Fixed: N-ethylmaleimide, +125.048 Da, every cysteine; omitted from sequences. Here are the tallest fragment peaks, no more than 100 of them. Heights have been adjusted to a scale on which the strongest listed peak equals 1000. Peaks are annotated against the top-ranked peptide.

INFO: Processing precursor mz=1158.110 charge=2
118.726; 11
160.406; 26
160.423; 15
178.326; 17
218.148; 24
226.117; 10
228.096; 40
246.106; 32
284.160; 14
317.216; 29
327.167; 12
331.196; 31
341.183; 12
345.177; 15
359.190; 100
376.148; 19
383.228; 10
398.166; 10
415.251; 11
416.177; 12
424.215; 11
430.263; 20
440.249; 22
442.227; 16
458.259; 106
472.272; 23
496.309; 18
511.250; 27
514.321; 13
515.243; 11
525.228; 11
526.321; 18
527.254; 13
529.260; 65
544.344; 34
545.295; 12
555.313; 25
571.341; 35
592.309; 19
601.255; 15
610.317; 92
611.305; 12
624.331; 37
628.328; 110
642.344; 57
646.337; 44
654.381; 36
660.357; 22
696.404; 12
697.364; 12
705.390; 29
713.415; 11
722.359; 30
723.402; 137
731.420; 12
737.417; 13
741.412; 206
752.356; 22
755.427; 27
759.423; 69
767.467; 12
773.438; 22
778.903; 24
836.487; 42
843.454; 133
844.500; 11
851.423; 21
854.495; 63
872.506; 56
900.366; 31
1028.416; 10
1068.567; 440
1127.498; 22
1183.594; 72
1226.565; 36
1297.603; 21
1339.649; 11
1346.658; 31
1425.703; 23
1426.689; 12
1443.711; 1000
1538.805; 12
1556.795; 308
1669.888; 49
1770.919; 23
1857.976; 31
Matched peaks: 218.148 = y2 +AK; 317.216 = y3 +V; 544.344 = y5 +QV; 843.454 = y8 +PSD; 1068.567 = y10 +PQ; 1183.594 = y11 +D; 592.309 = y11 2+; 1346.658 = y12 +Y; 1443.711 = y13 +P; 722.359 = y13 2+; 1556.795 = y14 +L; 778.903 = y14 2+; 1669.888 = y15 +I; 1770.919 = y16 +T; 1857.976 = y17 +S; 246.106 = b3 +SSA; 359.190 = b4 +I; 458.259 = b5 +V; 545.295 = b6 +S; 646.337 = b7 +T; 759.423 = b8 +I; 872.506 = b9 +L; 642.344 = y6-NH3; 1425.703 = y13-H2O; 1426.689 = y13-NH3; 1538.805 = y14-H2O; 228.096 = b3-H2O; 341.183 = b4-H2O; 440.249 = b5-H2O; 628.328 = b7-H2O; 741.412 = b8-H2O; 854.495 = b9-H2O; 331.196 = a4; 430.263 = a5; 226.117 = internal-PQ; 376.148 = internal-PYD; 415.251 = internal-STIL; 442.227 = internal-DQVV; 525.228 = internal-PQPSD
Peptide candidates:
  SSAIVSTILPYDPQPSDQVVAK: very high
PTMs: none; Chemical formula: C103H167N25O35; Bond coverage: 14 of 21; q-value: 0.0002; Measured neutral mass: 2314.205 Da; Residues whose order the peaks leave open: S1-A3, P13-Q14, P15-D17, Q18-V19, A21-K22

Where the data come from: The study covers Yarrowia lipolytica and Rhodotorula toruloides. The sample: strain: IFO0880; material: cells; method: label-free data-dependent acquisition, Orbitrap Fusion Lumos. The digesting enzyme was trypsin. Fragmentation was carried out by HCD.